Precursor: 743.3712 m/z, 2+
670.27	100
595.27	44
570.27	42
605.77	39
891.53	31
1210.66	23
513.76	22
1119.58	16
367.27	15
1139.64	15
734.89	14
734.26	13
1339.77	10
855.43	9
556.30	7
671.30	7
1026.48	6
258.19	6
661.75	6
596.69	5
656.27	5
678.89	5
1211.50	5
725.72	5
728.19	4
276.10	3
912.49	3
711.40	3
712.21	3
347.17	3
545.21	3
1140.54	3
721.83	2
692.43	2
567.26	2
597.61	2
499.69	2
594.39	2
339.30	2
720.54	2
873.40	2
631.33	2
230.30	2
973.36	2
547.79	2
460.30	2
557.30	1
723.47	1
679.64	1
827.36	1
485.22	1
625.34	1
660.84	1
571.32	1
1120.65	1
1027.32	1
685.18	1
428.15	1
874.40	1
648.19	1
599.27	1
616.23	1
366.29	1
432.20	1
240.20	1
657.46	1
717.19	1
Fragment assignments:
258.19	y_2-H2O
276.10	y_2
347.17	y_3
367.27	b_1
460.30	y_4
513.76	b_7++
556.30	y_5-H2O
567.26	a_3
570.27	b_8++
595.27	b_3
605.77	b_9++
670.27	b_10++
692.43	b_4
734.26	p-H2O++
855.43	b_5
891.53	y_8
912.49	b_6
1026.48	b_7
1027.32	b_7 M+1
1119.58	y_10
1120.65	y_10 M+1
1139.64	b_8
1140.54	b_8 M+1
1210.66	b_9
1211.50	b_9 M+1
1339.77	b_10
Ranking:
* (+229.16)-HPMPYGNLAEQ	confident
Modified residues: a TMT 6/10/11-plex tag on the N-terminus
Mass error: -0.4 ppm
Intensity explained: 80%
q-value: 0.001
Protein: Cobalamin synthesis protein P47K (PAPYR_6463, A0ABQ8UME8)
Position in protein: 718-728
Cleavage: one end was not made by the enzyme
Order taken from the database: P2-M3

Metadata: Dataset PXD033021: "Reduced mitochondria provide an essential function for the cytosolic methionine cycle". Biological source: Paratrimastix pyriformis. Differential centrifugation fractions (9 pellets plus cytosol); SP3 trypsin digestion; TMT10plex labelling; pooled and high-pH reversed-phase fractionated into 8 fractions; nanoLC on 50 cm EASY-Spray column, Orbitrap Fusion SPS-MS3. Sample conditions: material: cells; tmt channels: differential centrifugation subcellular fractions (LOPIT). Protease for the digest: trypsin. Data were collected with CID fragmentation on Orbitrap Fusion. The fragment scans are low resolution (about ±0.5 m/z).